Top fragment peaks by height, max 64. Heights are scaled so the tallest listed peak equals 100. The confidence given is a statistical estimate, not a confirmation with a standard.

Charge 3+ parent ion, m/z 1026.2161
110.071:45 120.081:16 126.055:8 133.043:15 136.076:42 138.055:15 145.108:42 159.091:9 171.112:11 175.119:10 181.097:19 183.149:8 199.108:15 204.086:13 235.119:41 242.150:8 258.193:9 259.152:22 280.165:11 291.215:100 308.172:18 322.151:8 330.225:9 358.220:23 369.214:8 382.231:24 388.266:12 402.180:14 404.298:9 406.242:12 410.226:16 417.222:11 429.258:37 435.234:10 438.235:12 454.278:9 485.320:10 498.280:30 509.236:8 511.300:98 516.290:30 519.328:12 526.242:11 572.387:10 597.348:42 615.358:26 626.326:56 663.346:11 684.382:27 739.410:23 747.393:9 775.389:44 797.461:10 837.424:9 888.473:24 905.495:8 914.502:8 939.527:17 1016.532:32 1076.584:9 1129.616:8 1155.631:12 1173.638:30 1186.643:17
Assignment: (itraq4)-NVASVC(cam)LQIGYPTVASVPHSIIN(deam)GYK(itraq4)
Estimated confidence: 99%
Mods: an iTRAQ 4-plex tag on the N-terminus, carbamidomethylation on C6, deamidation on N23 and an iTRAQ 4-plex tag on K26
Precursor error: -1.4 ppm
Observed mass: 3075.626 Da
Fragment annotation:
- 291.215: y1 +K(itraq4)
- 454.278: y2 +Y
- 511.300: y3 +G
- 626.326: y4 +N(deam)
- 739.410: y5 +I
- 939.527: y7 +SI
- 1076.584: y8 +H
- 1173.638: y9 +P
- 259.152: b1 +(itraq4)-N
- 358.220: b2 +V
- 429.258: b3 +A
- 516.290: b4 +S
- 615.358: b5 +V
- 775.389: b6 +C(cam)
- 888.473: b7 +L
- 1016.532: b8 +Q
- 1129.616: b9 +I
- 1186.643: b10 +G
- 1155.631: y9-H2O
- 498.280: b4-H2O
- 597.348: b5-H2O
- 330.225: a2
- 747.393: a6
- 171.112: int. VA
- 181.097: int. PT-H2O
- 199.108: int. PT
- 235.119: int. PH
- 242.150: int. LQ
- 322.151: int. PHS
- 369.214: int. PTVA
- 402.180: int. C(cam)LQ
- 435.234: int. PHSI
- 663.346: int. PHSIIN(deam)
- 110.071: imm H
- 133.043: imm C(cam)
- 136.076: imm Y
- 145.108: tag ion

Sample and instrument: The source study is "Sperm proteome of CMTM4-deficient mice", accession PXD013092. The sample was obtained from Mus musculus. Cleavage enzyme: trypsin. MS used: Q Exactive.